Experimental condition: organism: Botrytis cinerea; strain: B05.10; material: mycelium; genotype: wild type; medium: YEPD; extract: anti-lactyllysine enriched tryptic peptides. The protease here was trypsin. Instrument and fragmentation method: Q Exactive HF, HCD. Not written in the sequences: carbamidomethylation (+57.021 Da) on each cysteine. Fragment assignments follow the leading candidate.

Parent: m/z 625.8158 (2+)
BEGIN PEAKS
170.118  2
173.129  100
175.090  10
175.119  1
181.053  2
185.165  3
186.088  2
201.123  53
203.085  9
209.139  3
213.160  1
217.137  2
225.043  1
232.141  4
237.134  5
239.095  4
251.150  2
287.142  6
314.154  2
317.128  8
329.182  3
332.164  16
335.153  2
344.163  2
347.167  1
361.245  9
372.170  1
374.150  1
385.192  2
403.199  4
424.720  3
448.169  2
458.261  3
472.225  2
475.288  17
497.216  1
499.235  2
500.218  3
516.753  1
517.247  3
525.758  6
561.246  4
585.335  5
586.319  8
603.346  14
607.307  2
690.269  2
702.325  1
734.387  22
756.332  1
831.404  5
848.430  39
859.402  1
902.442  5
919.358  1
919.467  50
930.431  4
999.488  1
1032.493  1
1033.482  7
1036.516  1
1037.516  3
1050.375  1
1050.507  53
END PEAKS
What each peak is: y2 361.245, y3 475.288, y4 603.346, y5 734.387, y6 848.430, y6 2+ 424.720, y7 919.467, y8 1050.507, y8 2+ 525.758, b2 201.123, b3 332.164, b4 403.199, b5 517.247, y3-NH3 458.261, y4-H2O 585.335, y4-NH3 586.319, y6-NH3 831.404, y7-NH3 902.442, y8-NH3 1033.482, b3-H2O 314.154, b4-H2O 385.192, b5-H2O 499.235, b5-NH3 500.218, a2 173.129, internal-MA-CO 175.090, internal-AN 186.088, internal-MA 203.085, internal-MAN 317.128, internal-NK(+86.04) 329.182, internal-NMQ 374.150, internal-MANM 448.169
Peptide matches:
* SIMANMQNK(+86.04)K	0.90
Cleavages seen: 7 of 9 | Neutral mass: 1249.617 Da